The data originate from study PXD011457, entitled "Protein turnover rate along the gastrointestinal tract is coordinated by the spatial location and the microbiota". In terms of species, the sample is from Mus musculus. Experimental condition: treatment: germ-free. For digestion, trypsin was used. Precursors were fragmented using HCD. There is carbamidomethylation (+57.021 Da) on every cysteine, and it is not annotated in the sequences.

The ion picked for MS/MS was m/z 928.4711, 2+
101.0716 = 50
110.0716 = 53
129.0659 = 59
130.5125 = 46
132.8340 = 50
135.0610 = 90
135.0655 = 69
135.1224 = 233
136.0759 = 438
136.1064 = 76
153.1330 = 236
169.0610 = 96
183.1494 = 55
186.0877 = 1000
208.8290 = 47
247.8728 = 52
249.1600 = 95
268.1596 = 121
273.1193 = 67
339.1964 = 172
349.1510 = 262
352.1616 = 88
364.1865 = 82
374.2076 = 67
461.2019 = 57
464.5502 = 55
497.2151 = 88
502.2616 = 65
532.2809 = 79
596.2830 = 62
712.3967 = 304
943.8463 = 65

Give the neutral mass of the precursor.
The value is 1854.928 Da, the product of (m/z − 1.00728) and 2.

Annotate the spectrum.
| m/z | ion |
|---|---|
| 153.13 | y1+ |
| 268.16 | y2+ |
| 339.20 | y3+ |
| 502.26 | y4+ |
| 712.40 | y6+ |
| 532.28 | y9++ |
| 186.09 | b2+ |
| 349.15 | b3+ |
| 135.12 | y1-H2O+ |
| 136.11 | y1-NH3+ |
| 169.06 | b2-NH3+ |
| 352.16 | int HDV |
| 364.19 | int YIS |
| 374.21 | int PIY |
| 497.22 | int PFHD |
| 596.28 | int PFHDV |
| 101.07 | imm(Q) |
| 110.07 | imm(H) |
| 136.08 | imm(Y) |

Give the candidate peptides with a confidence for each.
GQYISPFHDVPIYADK[Label:13C(6)]
Probability correct: 99%

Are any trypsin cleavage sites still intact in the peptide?
It has none.

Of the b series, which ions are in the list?
b2 and b3.

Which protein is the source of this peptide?
Inorganic pyrophosphatase (Ppa1, Q9D819), residues 26 to 41.

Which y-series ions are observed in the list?
y1, y2, y3, y4, y6 and y9.